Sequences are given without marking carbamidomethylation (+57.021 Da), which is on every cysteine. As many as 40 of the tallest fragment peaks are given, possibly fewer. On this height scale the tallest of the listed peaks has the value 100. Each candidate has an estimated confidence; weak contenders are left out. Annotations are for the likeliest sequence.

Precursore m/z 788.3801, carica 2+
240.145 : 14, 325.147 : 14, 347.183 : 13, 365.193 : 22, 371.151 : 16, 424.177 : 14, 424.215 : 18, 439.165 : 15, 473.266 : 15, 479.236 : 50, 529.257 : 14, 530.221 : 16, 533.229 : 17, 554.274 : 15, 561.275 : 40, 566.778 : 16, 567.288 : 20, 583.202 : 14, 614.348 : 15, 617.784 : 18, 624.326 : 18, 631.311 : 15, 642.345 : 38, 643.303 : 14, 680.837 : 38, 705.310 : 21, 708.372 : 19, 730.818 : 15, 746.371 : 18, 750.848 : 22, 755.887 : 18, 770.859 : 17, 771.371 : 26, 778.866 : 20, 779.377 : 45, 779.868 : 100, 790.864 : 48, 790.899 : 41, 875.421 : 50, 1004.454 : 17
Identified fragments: 779.868 = precursor-NH3 2+ | 875.421 = y8 | 779.377 = precursor-H2O 2+ | 680.837 = y12 2+ | 705.310 = y6 | 1004.454 = y9 | 533.229 = y4 | 566.778 = y10 2+ | 631.311 = y11 2+
Proposed sequence: NTVEKEGLTAEDNR
Estimated probability: 0.99
Modifications: none; Chemical formula: C63H106N20O27; Calculated monoisotopic mass: 1574.7536 Da; Error: -5.1 ppm; Bonds covered: 7 of 13; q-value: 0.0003; Neutral mass: 1574.746 Da; Residues whose order the peaks leave open: N1-T2, G7-L8, T9-A10, E11-R14

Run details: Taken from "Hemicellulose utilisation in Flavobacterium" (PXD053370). Source species: Flavobacterium sp. F52. The sample: strain: DSM2064 (UW101); material: whole cells; medium: minimal A medium with xyloglucan. Enzymatic digestion was performed using trypsin. Note that the instrument was Orbitrap Fusion.